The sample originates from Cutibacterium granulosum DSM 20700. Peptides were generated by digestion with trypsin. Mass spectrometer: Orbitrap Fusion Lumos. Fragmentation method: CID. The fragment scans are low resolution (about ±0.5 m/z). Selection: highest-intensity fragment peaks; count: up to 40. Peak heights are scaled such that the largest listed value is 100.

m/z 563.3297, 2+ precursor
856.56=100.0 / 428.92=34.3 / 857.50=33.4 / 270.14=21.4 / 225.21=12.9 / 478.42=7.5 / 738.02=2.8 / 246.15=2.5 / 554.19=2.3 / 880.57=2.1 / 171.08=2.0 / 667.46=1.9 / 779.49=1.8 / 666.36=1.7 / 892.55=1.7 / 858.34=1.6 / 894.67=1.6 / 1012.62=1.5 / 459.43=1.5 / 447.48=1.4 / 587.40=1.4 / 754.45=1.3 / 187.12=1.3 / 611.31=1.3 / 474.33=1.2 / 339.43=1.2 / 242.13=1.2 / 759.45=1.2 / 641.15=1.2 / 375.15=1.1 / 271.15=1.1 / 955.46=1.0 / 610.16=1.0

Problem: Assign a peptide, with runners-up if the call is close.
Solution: LGVPGDIVEVK
ID confidence: 0.99

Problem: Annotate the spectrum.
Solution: 171.08 b(2) | 246.15 y(2) | 270.14 b(3) | 428.92 y(8)^2 | 478.42 y(9)^2 | 554.19 parent-18^2 | 856.56 y(8) | 857.50 y(8) 13C | 880.57 b(9)

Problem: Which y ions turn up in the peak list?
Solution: y2, y8 and y9.